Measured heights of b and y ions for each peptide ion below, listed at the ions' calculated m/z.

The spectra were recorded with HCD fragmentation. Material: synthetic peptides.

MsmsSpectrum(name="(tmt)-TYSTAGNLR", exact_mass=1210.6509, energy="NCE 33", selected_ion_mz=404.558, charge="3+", peaks=[(175.119,3501,"y1"),(288.203,700,"y2"),(402.246,600,"y3"),(459.267,6201,"y4"),(494.281,9302,"b2"),(530.305,10000,"y5"),(581.313,800,"b3"),(631.352,2300,"y6"),(682.361,1700,"b4"),(718.384,2700,"y7")])

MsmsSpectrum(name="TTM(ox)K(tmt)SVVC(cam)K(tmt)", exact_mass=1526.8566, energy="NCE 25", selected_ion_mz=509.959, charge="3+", peaks=[(203.103,555,"b2"),(268.657,333,"y2²⁺"),(318.191,667,"y3²⁺"),(350.138,111,"b3"),(354.202,1444,"b4²⁺"),(376.276,2111,"y1"),(397.718,1444,"b5²⁺"),(447.252,1888,"b6²⁺"),(496.786,667,"b7²⁺"),(536.306,5332,"y2"),(589.870,667,"y6²⁺"),(635.375,10000,"y3"),(663.388,1000,"y7²⁺"),(707.396,333,"b4"),(734.443,889,"y4"),(794.428,111,"b5"),(821.475,667,"y5"),(893.496,333,"b6")])

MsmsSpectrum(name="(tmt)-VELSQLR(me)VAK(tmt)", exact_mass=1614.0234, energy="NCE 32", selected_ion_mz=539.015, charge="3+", peaks=[(329.239,2300,"b1"),(376.276,2800,"y1"),(415.295,800,"y5²⁺"),(447.313,7700,"y2"),(458.281,2900,"b2"),(522.840,800,"y7²⁺"),(535.332,2300,"b7²⁺"),(546.381,10000,"y3"),(571.365,2600,"b3"),(579.382,6401,"y8²⁺"),(620.385,800,"b9²⁺"),(643.903,6299,"y9²⁺"),(658.397,1400,"b4"),(786.456,3799,"b5"),(899.540,2100,"b6")])

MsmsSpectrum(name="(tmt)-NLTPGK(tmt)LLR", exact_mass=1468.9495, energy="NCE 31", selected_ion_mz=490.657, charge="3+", peaks=[(175.119,10000,"y1"),(288.203,300,"y2"),(344.213,1200,"b1"),(401.287,500,"y3"),(456.813,1500,"y6²⁺"),(457.297,2500,"b2"),(507.337,1200,"y7²⁺"),(535.342,3000,"b6²⁺"),(558.345,2000,"b3"),(563.879,1200,"y8²⁺"),(591.884,5898,"b7²⁺"),(648.426,8501,"b8²⁺"),(655.398,400,"b4"),(912.619,800,"y6")])

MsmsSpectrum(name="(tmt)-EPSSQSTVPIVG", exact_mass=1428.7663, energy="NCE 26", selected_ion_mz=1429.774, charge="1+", peaks=[(359.213,300,"b1"),(543.298,100,"b3"),(630.330,200,"b4"),(758.388,500,"b5"),(845.420,400,"b6"),(946.468,2100,"b7"),(1045.536,10000,"b8"),(1071.568,500,"y11"),(1142.589,200,"b9"),(1255.673,1100,"b10"),(1354.742,1700,"b11")])

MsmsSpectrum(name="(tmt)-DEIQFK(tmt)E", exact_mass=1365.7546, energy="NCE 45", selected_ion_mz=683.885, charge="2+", peaks=[(345.197,8301,"b1"),(474.240,10000,"b2"),(505.318,1801,"y2"),(587.324,2900,"b3"),(610.358,100,"b6²⁺"),(652.387,1300,"y3"),(715.382,2500,"b4"),(780.445,400,"y4"),(862.451,500,"b5"),(893.529,300,"y5"),(1022.572,200,"y6")])

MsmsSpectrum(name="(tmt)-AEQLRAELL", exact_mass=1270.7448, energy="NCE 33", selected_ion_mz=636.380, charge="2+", peaks=[(132.102,700,"y1"),(245.186,1899,"y2"),(301.207,1801,"b1"),(414.250,4299,"b5²⁺"),(430.250,2200,"b2"),(445.266,100,"y4"),(449.769,900,"b6²⁺"),(514.290,10000,"b7²⁺"),(558.308,1700,"b3"),(570.832,6099,"b8²⁺"),(601.367,400,"y5"),(671.393,800,"b4"),(714.451,300,"y6"),(842.509,800,"y7"),(971.552,700,"y8"),(1027.573,100,"b7")])

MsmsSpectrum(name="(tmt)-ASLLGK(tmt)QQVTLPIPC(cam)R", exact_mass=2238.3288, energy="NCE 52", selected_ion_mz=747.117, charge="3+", peaks=[(175.119,6899,"y1"),(301.207,6001,"b1"),(335.150,600,"y2"),(388.239,10000,"b2"),(432.202,4299,"y3"),(501.323,6001,"b3"),(514.847,2100,"b6²⁺"),(545.286,500,"y4"),(578.876,1700,"b7²⁺"),(614.407,2100,"b4"),(642.339,2000,"y5"),(642.906,2000,"b8²⁺"),(671.429,1600,"b5"),(692.440,300,"b9²⁺"),(755.423,400,"y6"),(799.506,200,"b11²⁺"),(955.539,200,"y8"),(1083.598,200,"y9")])